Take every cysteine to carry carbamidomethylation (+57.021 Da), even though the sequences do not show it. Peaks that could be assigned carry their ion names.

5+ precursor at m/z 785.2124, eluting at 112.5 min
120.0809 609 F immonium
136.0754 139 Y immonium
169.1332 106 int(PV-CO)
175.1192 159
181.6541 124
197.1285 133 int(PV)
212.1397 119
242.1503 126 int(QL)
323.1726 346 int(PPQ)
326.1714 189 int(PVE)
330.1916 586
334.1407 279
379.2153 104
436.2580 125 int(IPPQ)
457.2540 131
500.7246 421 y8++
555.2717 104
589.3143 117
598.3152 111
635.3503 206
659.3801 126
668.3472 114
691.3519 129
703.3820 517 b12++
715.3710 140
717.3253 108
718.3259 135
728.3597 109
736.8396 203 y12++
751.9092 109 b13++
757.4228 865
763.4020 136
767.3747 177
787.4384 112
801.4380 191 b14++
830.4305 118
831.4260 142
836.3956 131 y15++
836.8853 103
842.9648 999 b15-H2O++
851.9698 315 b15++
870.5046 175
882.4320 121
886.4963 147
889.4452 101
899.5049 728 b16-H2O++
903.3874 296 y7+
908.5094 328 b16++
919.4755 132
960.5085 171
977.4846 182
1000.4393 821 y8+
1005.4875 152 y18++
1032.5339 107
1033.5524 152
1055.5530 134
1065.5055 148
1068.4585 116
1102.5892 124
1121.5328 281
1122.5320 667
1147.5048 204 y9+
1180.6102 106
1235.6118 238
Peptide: IDEIRPAFIHVNPVTIPPQLAGAPVEFPPYDHDEK, fairly confident, 90%
Modifications: none
Monoisotopic mass: 3921.0101 Da
Share of listed intensity explained: 48%
Bonds covered: 11 of 34
Organism: Mycobacterium tuberculosis
Precursor neutral mass: 3921.026 Da
Order not fixed by the main ion series: I1-N12, P18-L20, A21-A23, P24-E26, P29-K35

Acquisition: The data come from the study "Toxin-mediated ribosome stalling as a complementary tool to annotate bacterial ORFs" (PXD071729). The sample analysed here came from Mycobacterium tuberculosis H37Rv. Proteolysis: trypsin. The data come from Orbitrap Eclipse.